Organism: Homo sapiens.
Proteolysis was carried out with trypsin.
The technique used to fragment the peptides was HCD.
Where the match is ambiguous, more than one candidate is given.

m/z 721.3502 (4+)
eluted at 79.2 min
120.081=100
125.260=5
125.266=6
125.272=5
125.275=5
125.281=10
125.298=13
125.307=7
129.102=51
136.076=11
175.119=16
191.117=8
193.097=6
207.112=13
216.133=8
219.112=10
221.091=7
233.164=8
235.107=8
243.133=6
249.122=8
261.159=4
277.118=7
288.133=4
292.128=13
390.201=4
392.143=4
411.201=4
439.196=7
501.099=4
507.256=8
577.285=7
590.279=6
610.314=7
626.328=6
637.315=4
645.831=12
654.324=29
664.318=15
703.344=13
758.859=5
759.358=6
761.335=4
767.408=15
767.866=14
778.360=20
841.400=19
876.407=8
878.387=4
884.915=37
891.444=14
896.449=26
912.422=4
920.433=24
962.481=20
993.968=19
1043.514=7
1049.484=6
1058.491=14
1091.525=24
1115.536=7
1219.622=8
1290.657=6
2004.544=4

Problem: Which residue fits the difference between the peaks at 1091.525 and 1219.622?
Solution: Peak-to-peak difference 128.097; matches lysine (K), residue mass 128.095.

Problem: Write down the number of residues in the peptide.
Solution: A total of 25 residues.

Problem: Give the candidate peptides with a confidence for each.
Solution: SKGYAFIEFASFEDAKEALNSC[Carbamidomethyl]NKR
Certainty: very strong

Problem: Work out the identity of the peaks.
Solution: 120.081: F immonium, 136.076: Y immonium, 175.119: y1, 191.117: int AF-CO, 193.097: int GY-CO, 207.112: int YA-CO, 216.133: b2, 219.112: int AF, 221.091: int GY, 233.164: int FI-CO, 235.107: int YA, 243.133: int IE, 249.122: int EF-CO, 261.159: int FI, 277.118: int EF, 292.128: int GYA, 390.201: int FIE, 392.143: int FED, 439.196: int GYAF, 507.256: b5, 577.285: y4, 590.279: y15^3, 610.314: y10^2, 626.328: a6, 637.315: y11-NH3^2, 645.831: y11^2, 654.324: b6, 664.318: y5, 703.344: y12^2, 758.859: y13-H2O^2, 759.358: y13-NH3^2, 761.335: y6-NH3, 767.408: b7, 767.866: y13^2, 778.360: y6, 841.400: y14^2, 876.407: y15-NH3^2, 884.915: y15^2, 891.444: y7, 896.449: b8, 920.433: y16^2, 962.481: y8, 993.968: y17^2, 1043.514: b9, 1049.484: y18-H2O^2, 1058.491: y18^2, 1091.525: y9, 1219.622: y10, 1290.657: y11